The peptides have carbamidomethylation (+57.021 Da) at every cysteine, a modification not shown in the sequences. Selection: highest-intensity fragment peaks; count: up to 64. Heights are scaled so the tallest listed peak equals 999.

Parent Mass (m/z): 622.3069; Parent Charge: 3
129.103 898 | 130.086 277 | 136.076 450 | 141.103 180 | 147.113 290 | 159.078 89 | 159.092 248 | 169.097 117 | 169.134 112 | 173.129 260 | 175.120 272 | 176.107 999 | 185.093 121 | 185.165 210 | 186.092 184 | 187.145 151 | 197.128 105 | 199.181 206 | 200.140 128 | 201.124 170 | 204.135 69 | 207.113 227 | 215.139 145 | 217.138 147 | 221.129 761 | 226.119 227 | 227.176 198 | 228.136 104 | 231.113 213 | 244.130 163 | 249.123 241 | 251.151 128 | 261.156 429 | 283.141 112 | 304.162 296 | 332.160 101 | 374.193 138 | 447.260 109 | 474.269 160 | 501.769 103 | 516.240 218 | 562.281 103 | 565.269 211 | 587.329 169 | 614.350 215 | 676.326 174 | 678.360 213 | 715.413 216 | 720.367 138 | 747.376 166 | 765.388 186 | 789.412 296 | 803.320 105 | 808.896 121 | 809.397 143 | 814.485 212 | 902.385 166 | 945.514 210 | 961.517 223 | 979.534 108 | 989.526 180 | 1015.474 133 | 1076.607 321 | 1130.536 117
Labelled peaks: y1-H2O (129.103), y1-NH3 (130.086), y1 (147.113), a2 (221.129), b2-H2O (231.113), y2-NH3 (244.130), b2 (249.123), y2 (261.156), b3-H2O (332.160), y4 (474.269), y6 (715.413), y14²⁺ (808.896), y14²⁺ isotope (809.397), y7 (814.485), b8-H2O (902.385), y8 (945.514)
Top hit: FTTGDFNHMVLQNVNK (confidence 90%)
Modifications: none; Elemental formula: C82H125N23O25S; Matched intensity: 33%; Cleavages seen: 7 of 15; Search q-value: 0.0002; Taxon: Dreissena polymorpha

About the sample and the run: The sample is from Dreissena polymorpha. Protein digestion was performed with trypsin. MS/MS acquired on Q Exactive.